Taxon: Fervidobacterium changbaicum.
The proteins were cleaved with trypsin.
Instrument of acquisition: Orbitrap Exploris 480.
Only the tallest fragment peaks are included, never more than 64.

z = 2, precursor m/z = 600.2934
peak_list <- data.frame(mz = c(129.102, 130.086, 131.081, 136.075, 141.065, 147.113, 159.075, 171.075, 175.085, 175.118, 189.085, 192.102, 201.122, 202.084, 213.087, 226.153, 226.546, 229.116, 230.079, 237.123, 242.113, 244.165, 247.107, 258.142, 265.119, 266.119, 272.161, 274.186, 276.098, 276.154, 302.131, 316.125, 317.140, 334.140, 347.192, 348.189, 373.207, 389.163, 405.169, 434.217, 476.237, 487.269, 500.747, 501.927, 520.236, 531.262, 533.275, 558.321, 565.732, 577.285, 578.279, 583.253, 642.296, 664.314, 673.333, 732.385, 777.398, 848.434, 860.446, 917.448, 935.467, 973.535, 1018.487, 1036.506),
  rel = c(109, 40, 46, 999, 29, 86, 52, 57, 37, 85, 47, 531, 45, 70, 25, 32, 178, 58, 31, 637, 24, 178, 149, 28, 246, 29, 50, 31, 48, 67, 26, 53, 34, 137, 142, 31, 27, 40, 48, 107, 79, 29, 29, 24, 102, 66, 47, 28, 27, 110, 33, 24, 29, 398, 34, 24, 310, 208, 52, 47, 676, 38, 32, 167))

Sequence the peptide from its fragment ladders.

Converting the precursor at m/z 600.2934 (2+) to neutral mass gives 1198.572 Da.

y series, reading in from the C-terminus, initial value water plus a proton (19.018):
y1 147.113: +128.095 = K
y2 276.154: +129.041 = E
y3 347.192: +71.038 = A
y4 476.237: +129.045 = E
y5 577.285: +101.048 = T
y6 664.314: +87.029 = S
y7 777.398: +113.084 = L/I
y8 848.434: +71.036 = A
y9 935.467: +87.033 = S
y10 1036.506: +101.039 = T
Whole peptide (MH+) minus the last y ion: 163.07 = Y

The assignment is YTSALSTEAEK, and calculation gives its mass as 1198.572 Da. The mass differences alone cannot distinguish L from I.

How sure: 99%
Peaks accounted for: y1-H2O = 129.102 | y1-NH3 = 130.086 | internal SA-CO = 131.081 | immonium Y = 136.075 | internal SA-H2O = 141.065 | y1 = 147.113 | internal SA = 159.075 | internal TS-H2O = 171.075 | internal TS = 189.085 | internal LS = 201.122 | a2 = 237.123 | b2-H2O = 247.107 | y2-H2O = 258.142 | b2 = 265.119 | internal SAL = 272.161 | y2 = 276.154 | b3-H2O = 334.140 | y3 = 347.192 | internal TSAL = 373.207 | y4 = 476.237 | y5 = 577.285 | y6 = 664.314 | y7 = 777.398 | y8 = 848.434 | y9-H2O = 917.448 | y9 = 935.467 | y10 = 1036.506